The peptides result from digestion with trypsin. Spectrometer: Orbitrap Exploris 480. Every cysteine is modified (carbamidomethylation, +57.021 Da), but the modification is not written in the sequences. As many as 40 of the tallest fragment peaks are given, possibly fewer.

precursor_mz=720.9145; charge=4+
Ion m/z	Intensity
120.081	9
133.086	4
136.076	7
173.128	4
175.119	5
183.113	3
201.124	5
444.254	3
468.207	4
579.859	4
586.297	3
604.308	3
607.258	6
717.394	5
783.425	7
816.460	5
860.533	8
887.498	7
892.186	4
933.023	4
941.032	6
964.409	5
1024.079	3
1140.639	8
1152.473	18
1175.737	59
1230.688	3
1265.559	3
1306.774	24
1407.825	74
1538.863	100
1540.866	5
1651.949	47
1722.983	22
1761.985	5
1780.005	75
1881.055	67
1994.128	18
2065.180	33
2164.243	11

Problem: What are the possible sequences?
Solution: LSAGAGFLVAITGAIMTMPGLPKRPAALR 99%

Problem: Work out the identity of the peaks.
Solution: 175.119: y1; 1175.737: y11; 1306.774: y12; 1407.825: y13; 1538.863: y14; 1651.949: y15; 1722.983: y16; 1780.005: y17; 1881.055: y18; 941.032: y18++; 1994.128: y19; 2065.180: y20; 2164.243: y21; 201.124: b2; 604.308: b7; 717.394: b8; 816.460: b9; 887.498: b10; 579.859: y11-NH3++; 1761.985: y17-H2O; 1024.079: y20-H2O++; 183.113: b2-H2O; 586.297: b7-H2O; 1140.639: b13-H2O; 173.128: a2; 120.081: Imm-F
Further peaks fit a co-eluting peptide: ELQDIIAILGMDELSEDEK [z=3] - 607.258: y5; 783.425: b7; 964.409: y8; 1152.473: y10; 1265.559: y11